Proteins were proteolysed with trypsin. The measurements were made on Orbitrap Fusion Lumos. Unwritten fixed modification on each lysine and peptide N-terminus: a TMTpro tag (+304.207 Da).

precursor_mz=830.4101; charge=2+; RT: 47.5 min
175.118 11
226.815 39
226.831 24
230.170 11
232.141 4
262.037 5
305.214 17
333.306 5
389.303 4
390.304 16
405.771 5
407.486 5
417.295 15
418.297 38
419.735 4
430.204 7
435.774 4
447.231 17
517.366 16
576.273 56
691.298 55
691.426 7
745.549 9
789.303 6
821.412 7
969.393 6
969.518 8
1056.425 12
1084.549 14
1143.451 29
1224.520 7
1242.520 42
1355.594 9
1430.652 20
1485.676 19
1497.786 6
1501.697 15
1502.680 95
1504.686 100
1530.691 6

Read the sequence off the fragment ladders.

The 2+ precursor at m/z 830.4101 corresponds to a neutral mass of 1658.806 Da.

y series, C-terminal residue first, counted from water plus a proton (19.018):
y1 175.118: +156.100 = R
y2 232.141: +57.023 = G
y4 447.231: +215.090 = a gap (could be N + T, or Q + S, in either order)
y5 576.273: +129.042 = E
y6 691.298: +115.025 = D
y8 969.393: +278.095 = a gap (could be D + Y, or F + M, or M + M(+15.99), in either order)
y9 1056.425: +87.032 = S
y10 1143.451: +87.026 = S
y11 1242.520: +99.069 = V
Spacing between the final y ion and MH+: 417.29 = L/I with the terminal +304.21

b ions read from the N-terminal end; the starting point is a proton (1.007):
b1 418.297: +417.290 = L/I with the terminal +304.21
b2 517.366: +99.069 = V
b4 691.426: +174.060 = a gap (could be A + C, or S + S, in either order)
b6 969.518: +278.092 = a gap (could be D + Y, or F + M, or M + M(+15.99), in either order)
b7 1084.549: +115.031 = D

Partial sequence: LVSS<278.092>DE<215.090>GR. L is written for L/I.

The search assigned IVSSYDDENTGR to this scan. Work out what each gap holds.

Gap 278.092 -> YD (278.090)
Gap 215.090 -> NT (215.091)
Its calculated mass is 1658.807 Da, and the precursor gives 1658.806.

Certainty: near certain, 99%
Labelled peaks:
mz,ion
175.12,y1
232.14,y2
447.23,y4
576.27,y5
691.30,y6
969.39,y8
1056.43,y9
1143.45,y10
1242.52,y11
418.30,b1
517.37,b2
691.43,b4
969.52,b6
1084.55,b7
430.20,y4-NH3
789.30,y7-NH3
1224.52,y11-H2O
390.30,a1
305.21,intact tag